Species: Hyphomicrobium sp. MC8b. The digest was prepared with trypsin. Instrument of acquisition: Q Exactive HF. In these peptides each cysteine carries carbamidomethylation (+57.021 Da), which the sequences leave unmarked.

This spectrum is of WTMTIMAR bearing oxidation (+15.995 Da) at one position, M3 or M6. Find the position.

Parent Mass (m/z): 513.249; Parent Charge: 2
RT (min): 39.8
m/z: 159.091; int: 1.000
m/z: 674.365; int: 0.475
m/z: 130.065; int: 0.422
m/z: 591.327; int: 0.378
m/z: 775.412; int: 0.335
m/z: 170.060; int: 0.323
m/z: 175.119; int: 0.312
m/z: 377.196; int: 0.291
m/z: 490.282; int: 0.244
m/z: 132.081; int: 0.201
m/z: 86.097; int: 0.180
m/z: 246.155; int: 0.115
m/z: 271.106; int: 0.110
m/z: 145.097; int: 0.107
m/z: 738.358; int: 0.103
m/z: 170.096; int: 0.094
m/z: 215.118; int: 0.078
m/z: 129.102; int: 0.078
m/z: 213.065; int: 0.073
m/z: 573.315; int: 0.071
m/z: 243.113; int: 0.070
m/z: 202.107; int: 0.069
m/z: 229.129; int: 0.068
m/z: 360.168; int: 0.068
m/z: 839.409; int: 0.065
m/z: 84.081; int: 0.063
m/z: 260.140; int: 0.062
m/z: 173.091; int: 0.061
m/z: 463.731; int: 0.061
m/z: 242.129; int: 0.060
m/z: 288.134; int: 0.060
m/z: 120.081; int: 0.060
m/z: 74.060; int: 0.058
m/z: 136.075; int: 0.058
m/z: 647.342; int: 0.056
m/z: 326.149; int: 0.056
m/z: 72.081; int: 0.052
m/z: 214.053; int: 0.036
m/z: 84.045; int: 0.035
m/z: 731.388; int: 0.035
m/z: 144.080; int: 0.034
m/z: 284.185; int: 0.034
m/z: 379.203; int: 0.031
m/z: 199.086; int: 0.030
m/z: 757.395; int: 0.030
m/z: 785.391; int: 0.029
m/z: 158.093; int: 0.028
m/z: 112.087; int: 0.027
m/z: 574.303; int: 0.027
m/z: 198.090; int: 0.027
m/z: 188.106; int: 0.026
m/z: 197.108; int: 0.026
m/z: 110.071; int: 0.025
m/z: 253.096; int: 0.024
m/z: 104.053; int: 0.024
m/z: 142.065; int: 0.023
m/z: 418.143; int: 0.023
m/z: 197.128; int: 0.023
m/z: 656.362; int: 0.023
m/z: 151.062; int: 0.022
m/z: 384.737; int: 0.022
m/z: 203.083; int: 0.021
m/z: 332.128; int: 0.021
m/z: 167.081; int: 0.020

The modification is located at M3, i.e. WTM(+15.99)TIMAR. Compatible with y3 at 377.196, y4 at 490.282 and y5 at 591.327: M3. Not compatible: M6.

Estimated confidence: 99%
Fragment matches: 74.06 [imm(T)]; 86.10 [imm(L/I)]; 104.05 [imm(M)]; 112.09 [imm(R-NH3)]; 158.09 [y1-NH3]; 159.09 [imm(W)]; 175.12 [y1]; 203.08 [internal MA]; 229.13 [y2-NH3]; 246.16 [y2]; 260.14 [a2]; 288.13 [b2]; 360.17 [y3-NH3]; 377.20 [y3]; 490.28 [y4]; 573.32 [y5-H2O]; 574.30 [y5-NH3]; 591.33 [y5]; 674.37 [y6-CH4SO]; 738.36 [y6]; 775.41 [y7-CH4SO]; 839.41 [y7]